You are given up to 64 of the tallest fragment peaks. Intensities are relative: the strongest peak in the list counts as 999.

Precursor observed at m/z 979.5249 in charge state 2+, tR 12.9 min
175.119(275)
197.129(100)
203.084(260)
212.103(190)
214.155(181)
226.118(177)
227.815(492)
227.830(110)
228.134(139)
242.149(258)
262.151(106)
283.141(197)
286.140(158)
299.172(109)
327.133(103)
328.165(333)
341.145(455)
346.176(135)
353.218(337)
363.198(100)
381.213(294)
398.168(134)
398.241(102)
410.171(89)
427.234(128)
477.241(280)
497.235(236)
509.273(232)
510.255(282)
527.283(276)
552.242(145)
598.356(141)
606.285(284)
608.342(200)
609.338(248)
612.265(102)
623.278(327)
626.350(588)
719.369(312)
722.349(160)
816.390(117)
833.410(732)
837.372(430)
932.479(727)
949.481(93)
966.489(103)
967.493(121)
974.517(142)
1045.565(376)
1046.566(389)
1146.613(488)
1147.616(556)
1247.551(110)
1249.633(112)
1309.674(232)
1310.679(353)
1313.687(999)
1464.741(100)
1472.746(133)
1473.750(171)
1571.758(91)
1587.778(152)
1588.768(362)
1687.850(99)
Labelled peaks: 175.12 = y1 +R, 974.52 = y8, 1313.69 = y11 +PEL, 427.23 = b4-18
Likeliest peptide: SLPFTVPELPMQTQTIR
How sure: 60%
Next best: -
Neutral mass: 1957.035 Da
Probable co-eluting peptide: QLGVEVPQDPNAVDYYTLVNLENTSR, charge 3, m/z 978.82; its peaks: 242.15 = b2, 262.15 = y2, 299.17 = b3, 363.20 = y3, 398.24 = b4, 477.24 = y4, 527.28 = b5, 606.29 = y5, 626.35 = b6, 719.37 = y6, 833.41 = y7, 932.48 = y8, 966.49 = b9, 1045.57 = y9, 1146.61 = y10, 1309.67 = y11, 1472.75 = y12

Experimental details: Digestion protease: trypsin. Spectrometer: Orbitrap Exploris 240.